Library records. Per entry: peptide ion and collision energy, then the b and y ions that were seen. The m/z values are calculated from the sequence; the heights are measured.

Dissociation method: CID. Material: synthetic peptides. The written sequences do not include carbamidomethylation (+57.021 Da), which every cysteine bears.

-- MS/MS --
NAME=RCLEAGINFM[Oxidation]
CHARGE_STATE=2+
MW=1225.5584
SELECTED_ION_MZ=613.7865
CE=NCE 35
| mz | Relative intensity | annotation |
| ----- | ----- | ----- |
| 800.4083 | 1000 | b7 |
| 427.1646 | 600 | y3 |
| 914.4512 | 510 | b8 |
| 313.1216 | 390 | y2 |
| 1061.5197 | 380 | b9 |
| 559.2657 | 320 | b4 |
| 630.3028 | 270 | b5 |
| 531.2635 | 220 | b9++ |
| 597.2701 | 210 | y5 |
| 668.3073 | 210 | y6 |
| 430.2231 | 100 | b3 |
| 687.3243 | 80 | b6 |
| 540.2487 | 70 | y4 |
| 797.3498 | 70 | y7 |
| 457.7293 | 40 | b8++ |
| 317.1390 | 20 | b2 |
| 400.7078 | 20 | b7++ |
| 910.4339 | 10 | y8 |

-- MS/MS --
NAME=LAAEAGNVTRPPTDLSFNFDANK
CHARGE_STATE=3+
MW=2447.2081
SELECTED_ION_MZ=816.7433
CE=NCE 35
| mz | Relative intensity | annotation |
| ----- | ----- | ----- |
| 733.3515 | 1000 | y13++ |
| 861.9259 | 950 | y15++ |
| 996.9923 | 860 | y18++ |
| 1032.5109 | 550 | y19++ |
| 983.5269 | 440 | b10 |
| 911.4601 | 280 | y16++ |
| 1132.5508 | 280 | y21++ |
| 968.4816 | 230 | y17++ |
| 1097.0322 | 180 | y20++ |
| 726.3781 | 120 | b8 |
| 942.4316 | 120 | y8 |
| 753.8992 | 100 | b15++ |
| 1055.5156 | 90 | y9 |
| 1465.6958 | 90 | y13 |
| 855.3995 | 70 | y7 |
| 456.2453 | 60 | b5 |
| 708.3311 | 60 | y6 |
| 492.2671 | 50 | b10++ |
| 697.3572 | 50 | b14++ |
| 797.4152 | 50 | b16++ |
| 385.2082 | 40 | b4 |
| 428.2034 | 30 | y7++ |
| 1151.5586 | 30 | b22++ |
| 1168.0693 | 30 | y22++ |
| 332.1928 | 20 | y3 |
| 447.2198 | 20 | y4 |
| 513.2667 | 20 | b6 |
| 528.2615 | 20 | y9++ |
| 594.2882 | 20 | y5 |
| 627.3097 | 20 | b7 |
| 827.4258 | 20 | b9 |
| 1001.5051 | 20 | b19++ |
| 1094.5371 | 20 | b21++ |
| 1170.5426 | 20 | y10 |
| 639.8437 | 10 | b13++ |
| 870.9494 | 10 | b17++ |
| 1059.0186 | 10 | b20++ |
| 1368.6431 | 10 | y12 |

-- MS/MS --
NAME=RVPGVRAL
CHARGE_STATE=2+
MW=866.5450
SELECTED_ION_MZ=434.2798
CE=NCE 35
| mz | Relative intensity | annotation |
| ----- | ----- | ----- |
| 333.2139 | 1000 | b6++ |
| 612.3828 | 990 | y6 |
| 711.4512 | 380 | y7 |
| 368.7325 | 290 | b7++ |
| 509.3195 | 290 | b5 |
| 256.1768 | 260 | b2 |
| 306.6950 | 190 | y6++ |
| 410.2510 | 140 | b4 |
| 203.1390 | 80 | y2 |
| 229.6579 | 60 | y4++ |
| 515.3300 | 60 | y5 |
| 132.1019 | 50 | y1 |
| 736.4576 | 40 | b7 |
| 356.2292 | 30 | y7++ |
| 359.2401 | 20 | y3 |
| 458.3085 | 20 | y4 |

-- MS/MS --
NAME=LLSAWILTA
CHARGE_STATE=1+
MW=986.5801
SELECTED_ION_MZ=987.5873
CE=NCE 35
| mz | Relative intensity | annotation |
| ----- | ----- | ----- |
| 684.4079 | 1000 | b6 |
| 797.4920 | 830 | b7 |
| 898.5397 | 780 | b8 |
| 571.3239 | 440 | b5 |
| 603.3501 | 50 | y5 |
| 761.4192 | 50 | y7 |
| 385.2445 | 20 | b4 |
| 674.3872 | 20 | y6 |

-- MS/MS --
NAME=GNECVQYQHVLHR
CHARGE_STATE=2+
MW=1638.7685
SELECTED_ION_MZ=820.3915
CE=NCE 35
| mz | Relative intensity | annotation |
| ----- | ----- | ----- |
| 661.3893 | 1000 | y5 |
| 952.5112 | 920 | y7 |
| 1080.5697 | 900 | y8 |
| 1215.5211 | 700 | b10 |
| 425.2619 | 690 | y3 |
| 789.4478 | 660 | y6 |
| 670.3380 | 510 | y10++ |
| 524.3303 | 410 | y4 |
| 1328.6052 | 350 | b11 |
| 1465.6641 | 320 | b12 |
| 1116.4528 | 300 | b9 |
| 734.8593 | 290 | y11++ |
| 312.1779 | 250 | y2 |
| 1179.6382 | 220 | y9 |
| 560.2133 | 100 | b5 |
| 590.3227 | 100 | y9++ |
| 791.8808 | 90 | y12++ |
| 851.3352 | 90 | b7 |
| 979.3938 | 70 | b8 |
| 688.2719 | 60 | b6 |
| 1339.6688 | 60 | y10 |
| 461.1449 | 50 | b4 |
| 301.1143 | 40 | b3 |
| 540.7885 | 30 | y8++ |
| 733.3357 | 30 | b12++ |
| 558.7300 | 20 | b9++ |
| 1468.7114 | 10 | y11 |

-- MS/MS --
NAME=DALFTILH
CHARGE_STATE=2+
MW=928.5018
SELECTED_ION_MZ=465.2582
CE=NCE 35
| mz | Relative intensity | annotation |
| ----- | ----- | ----- |
| 630.3610 | 1000 | y5 |
| 483.2926 | 430 | y4 |
| 300.1554 | 410 | b3 |
| 447.2238 | 290 | b4 |
| 743.4450 | 290 | y6 |
| 372.2262 | 210 | y6++ |
| 187.0713 | 200 | b2 |
| 382.2449 | 70 | y3 |
| 548.2715 | 50 | b5 |
| 269.1608 | 30 | y2 |
| 156.0768 | 20 | y1 |
| 315.6841 | 10 | y5++ |
| 661.3555 | 10 | b6 |
| 774.4396 | 10 | b7 |

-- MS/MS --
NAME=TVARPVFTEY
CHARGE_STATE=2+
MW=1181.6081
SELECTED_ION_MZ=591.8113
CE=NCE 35
| mz | Relative intensity | annotation |
| ----- | ----- | ----- |
| 501.2744 | 1000 | b9++ |
| 771.4512 | 420 | b7 |
| 1001.5414 | 390 | b9 |
| 872.4988 | 320 | b8 |
| 982.4993 | 250 | y8 |
| 428.2616 | 210 | b4 |
| 624.3828 | 200 | b6 |
| 412.1714 | 180 | y3 |
| 559.2399 | 140 | y4 |
| 755.3610 | 140 | y6 |
| 182.0812 | 80 | y1 |
| 436.7531 | 80 | b8++ |
| 311.1237 | 70 | y2 |
| 201.1234 | 50 | b2 |
| 541.2875 | 20 | y9++ |
| 911.4622 | 20 | y7 |

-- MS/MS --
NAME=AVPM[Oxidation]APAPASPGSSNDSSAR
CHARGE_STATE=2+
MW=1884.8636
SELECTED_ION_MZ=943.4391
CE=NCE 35
| mz | Relative intensity | annotation |
| ----- | ----- | ----- |
| 858.3863 | 1000 | y18++ |
| 1232.5502 | 80 | y13 |
| 1400.6400 | 70 | y15 |
| 977.4283 | 50 | y10 |
| 1064.4603 | 40 | y11 |
| 909.4499 | 30 | b10 |
| 486.2381 | 20 | b5 |
| 654.3279 | 20 | b7 |
| 822.4178 | 20 | b9 |
| 736.3220 | 10 | y7 |
| 1471.6771 | 10 | y16 |

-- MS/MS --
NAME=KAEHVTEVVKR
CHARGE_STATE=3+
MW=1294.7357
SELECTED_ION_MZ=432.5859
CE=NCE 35
| mz | Relative intensity | annotation |
| ----- | ----- | ----- |
| 584.3276 | 1000 | y10++ |
| 366.2242 | 227 | y6++ |
| 731.4410 | 227 | y6 |
| 402.2823 | 212 | y3 |
| 466.2408 | 212 | b4 |
| 484.2878 | 212 | y8++ |
| 630.3933 | 212 | y5 |
| 415.7584 | 197 | y7++ |
| 501.3507 | 197 | y4 |
| 548.8091 | 182 | y9++ |
| 251.1790 | 121 | y4++ |
| 333.6821 | 121 | b6++ |
| 303.2139 | 106 | y2 |
| 398.2034 | 106 | b7++ |
| 447.7376 | 106 | b8++ |
| 565.3093 | 106 | b5 |
| 175.1190 | 76 | y1 |
| 283.1583 | 45 | b5++ |
| 795.3995 | 45 | b7 |
| 201.6448 | 30 | y3++ |
| 315.7003 | 30 | y5++ |
| 497.2718 | 30 | b9++ |
| 830.5094 | 30 | y7 |
| 329.1819 | 15 | b3 |
| 561.3193 | 15 | b10++ |
| 993.5364 | 15 | b9 |

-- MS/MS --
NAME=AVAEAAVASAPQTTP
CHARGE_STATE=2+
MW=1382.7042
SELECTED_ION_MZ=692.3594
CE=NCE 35
| mz | Relative intensity | annotation |
| ----- | ----- | ----- |
| 612.3351 | 1000 | b7 |
| 683.3723 | 1000 | b8 |
| 772.3835 | 857 | y8 |
| 770.4043 | 796 | b9 |
| 543.2773 | 714 | y5 |
| 1268.6481 | 673 | b14 |
| 614.3144 | 612 | y6 |
| 841.4414 | 449 | b10 |
| 513.2667 | 224 | b6 |
| 871.4520 | 143 | y9 |
| 1167.6005 | 102 | b13 |
| 371.1925 | 61 | b4 |
| 1013.5262 | 61 | y11 |
| 442.2296 | 41 | b5 |
| 701.3464 | 41 | y7 |
| 942.4891 | 41 | y10 |
| 1066.5527 | 41 | b12 |
| 217.1183 | 20 | y2 |

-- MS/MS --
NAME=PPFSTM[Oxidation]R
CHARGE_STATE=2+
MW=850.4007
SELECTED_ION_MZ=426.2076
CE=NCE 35
| mz | Relative intensity | annotation |
| ----- | ----- | ----- |
| 377.6812 | 1000 | y6++ |
| 754.3552 | 310 | y6 |
| 657.3025 | 170 | y5 |
| 510.2341 | 120 | y4 |
| 195.1128 | 30 | b2 |
| 329.1549 | 30 | y5++ |
| 342.1812 | 30 | b3 |
| 677.2963 | 30 | b6 |
| 175.1190 | 20 | y1 |